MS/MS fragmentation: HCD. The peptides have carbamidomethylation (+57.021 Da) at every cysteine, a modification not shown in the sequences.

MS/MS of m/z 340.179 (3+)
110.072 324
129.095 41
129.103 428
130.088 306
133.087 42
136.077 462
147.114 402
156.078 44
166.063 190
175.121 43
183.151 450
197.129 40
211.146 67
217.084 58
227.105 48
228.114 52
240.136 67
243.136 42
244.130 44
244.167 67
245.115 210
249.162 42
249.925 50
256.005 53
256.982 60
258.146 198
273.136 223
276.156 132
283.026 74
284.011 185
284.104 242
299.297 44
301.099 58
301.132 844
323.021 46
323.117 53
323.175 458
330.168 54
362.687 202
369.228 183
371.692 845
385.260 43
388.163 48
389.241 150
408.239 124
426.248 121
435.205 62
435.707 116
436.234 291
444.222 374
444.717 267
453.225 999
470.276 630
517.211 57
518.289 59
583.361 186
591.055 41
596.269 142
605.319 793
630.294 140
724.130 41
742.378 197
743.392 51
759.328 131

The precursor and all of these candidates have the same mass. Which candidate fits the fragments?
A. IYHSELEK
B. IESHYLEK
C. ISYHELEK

It is A, IYHSELEK.

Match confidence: secure, 99%
Marked peaks:
| m/z | ion |
|---|---|
| 147.114 | y_1 +K |
| 276.156 | y_2 +E |
| 389.241 | y_3 +L |
| 518.289 | y_4 +E |
| 605.319 | y_5 +S |
| 742.378 | y_6 +H |
| 371.692 | y_6(2+) |
| 453.225 | y_7(2+) +Y |
| 630.294 | b_5 |
| 129.103 | y_1-18 |
| 130.088 | y_1-17 |
| 258.146 | y_2-18 |
| 362.687 | y_6-18(2+) |
| 444.222 | y_7-18(2+) |
| 249.162 | a_2 |
| 217.084 | int SE |
| 243.136 | int EL |
| 273.136 | int YH-28 |
| 301.132 | int YH |
| 330.168 | int SEL |
| 388.163 | int YHS |
| 517.211 | int YHSE |
| 110.072 | immonium H |
| 136.077 | immonium Y |